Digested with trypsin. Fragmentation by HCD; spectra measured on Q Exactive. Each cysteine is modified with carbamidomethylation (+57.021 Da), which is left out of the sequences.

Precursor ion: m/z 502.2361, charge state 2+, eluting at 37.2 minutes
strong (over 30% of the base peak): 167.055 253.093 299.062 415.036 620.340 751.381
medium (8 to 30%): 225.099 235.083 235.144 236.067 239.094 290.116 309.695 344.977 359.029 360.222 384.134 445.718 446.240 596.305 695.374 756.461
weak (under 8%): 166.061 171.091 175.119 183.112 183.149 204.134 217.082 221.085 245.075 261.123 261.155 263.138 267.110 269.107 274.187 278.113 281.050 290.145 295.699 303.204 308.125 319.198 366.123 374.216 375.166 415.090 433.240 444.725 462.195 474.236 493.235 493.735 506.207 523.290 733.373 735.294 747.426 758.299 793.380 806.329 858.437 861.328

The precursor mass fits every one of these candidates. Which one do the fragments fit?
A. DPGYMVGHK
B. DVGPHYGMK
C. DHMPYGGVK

C (DHMPYGGVK). Matched b and y fragment ions: 1 for A, 1 for B and 9 for C.

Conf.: 0.99
Peak assignments: 225.10 is a2 | 235.08 is b2-H2O | 253.09 is b2 | 278.11 is int(YGG) | 303.20 is y3 | 360.22 is y4 | 366.12 is b3-H2O | 375.17 is int(PYGG) | 384.13 is b3 | 444.73 is y8²⁺ | 474.24 is int(PYGGV) | 493.24 is prec-H2O²⁺ | 493.74 is prec-H2O²⁺ 13C | 523.29 is y5 | 620.34 is y6 | 751.38 is y7 | 758.30 is b7